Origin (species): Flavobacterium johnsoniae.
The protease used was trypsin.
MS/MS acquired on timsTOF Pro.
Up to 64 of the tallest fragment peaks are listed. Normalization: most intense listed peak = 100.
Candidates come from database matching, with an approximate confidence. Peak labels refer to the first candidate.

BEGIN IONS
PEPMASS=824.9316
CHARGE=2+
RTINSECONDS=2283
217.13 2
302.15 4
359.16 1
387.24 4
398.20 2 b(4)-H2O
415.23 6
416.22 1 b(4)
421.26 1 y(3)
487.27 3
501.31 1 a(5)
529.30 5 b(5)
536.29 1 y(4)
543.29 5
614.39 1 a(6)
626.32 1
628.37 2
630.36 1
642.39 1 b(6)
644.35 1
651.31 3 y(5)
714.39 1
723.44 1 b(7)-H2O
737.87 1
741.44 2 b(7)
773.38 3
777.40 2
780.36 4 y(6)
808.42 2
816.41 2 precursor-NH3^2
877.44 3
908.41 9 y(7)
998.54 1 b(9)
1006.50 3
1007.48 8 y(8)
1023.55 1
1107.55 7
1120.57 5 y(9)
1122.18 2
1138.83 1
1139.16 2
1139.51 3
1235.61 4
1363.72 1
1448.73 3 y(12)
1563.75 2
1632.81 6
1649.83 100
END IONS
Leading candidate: LSSQILVQEN[+0.9840]DFVR [99%]
Mods: deamidation on N10
Chemical formula: C72H117N19O25
Precursor mass error: +1.1 ppm
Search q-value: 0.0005
Protein: DNA-directed RNA polymerase subunit beta' (rpoC, A5FIJ4)
Protein's organism: Flavobacterium johnsoniae